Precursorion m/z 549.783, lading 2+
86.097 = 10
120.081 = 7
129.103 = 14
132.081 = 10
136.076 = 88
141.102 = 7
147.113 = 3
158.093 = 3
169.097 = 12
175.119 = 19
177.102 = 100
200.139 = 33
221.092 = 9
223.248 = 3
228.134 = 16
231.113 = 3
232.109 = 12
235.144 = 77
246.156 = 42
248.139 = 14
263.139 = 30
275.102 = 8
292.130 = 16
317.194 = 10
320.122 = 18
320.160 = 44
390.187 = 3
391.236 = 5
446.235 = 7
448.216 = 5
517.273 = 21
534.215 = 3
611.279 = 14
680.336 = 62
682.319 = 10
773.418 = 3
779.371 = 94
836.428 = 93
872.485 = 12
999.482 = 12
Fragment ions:
175.119 → y1 +R
246.156 → y2 +A
317.194 → y3 +A
446.235 → y4 +E
517.273 → y5 +A
680.336 → y6 +Y
836.428 → y8 +GV
999.482 → y9 +Y
263.139 → b2 +VY
320.160 → b3 +G
158.093 → y1-NH3
235.144 → a2
221.092 → int(YG)
136.076 → immonium Y
Proposed sequence: VYGVYAEAAR [high]
Modified residues: none
Monoisotopic mass: 1097.5506 Da
Backbone bonds with an ion: 9 of 9
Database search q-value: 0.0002
Protein: Enoyl reductase (ER) domain-containing protein (BJF96_g212, A0A2J8F1L9)
Protein's organism: Verticillium dahliae
Measured neutral mass: 1097.551 Da
Specificity: one end was not made by the enzyme

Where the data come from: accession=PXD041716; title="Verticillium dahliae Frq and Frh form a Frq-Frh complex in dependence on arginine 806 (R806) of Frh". Sample organism: Verticillium dahliae JR2. The study tests whether the clock proteins Frq and Frh of the plant pathogenic fungus Verticillium dahliae form a complex, and whether this depends on arginine 806 of Frh. GFP pull-downs from strains expressing Frh-GFP or Frh(R806H)-GFP were compared with a wild-type control carrying free GFP, in three biological replicates. Experimental condition: strain: JR2; material: mycelium; medium: simulated xylem medium; time: 2 days; extract: GFP pull-down eluate. The protease used was trypsin. Spectra were acquired on Q Exactive HF. Fragment peaks have been charge-reduced to 1+ wherever their charge could be determined.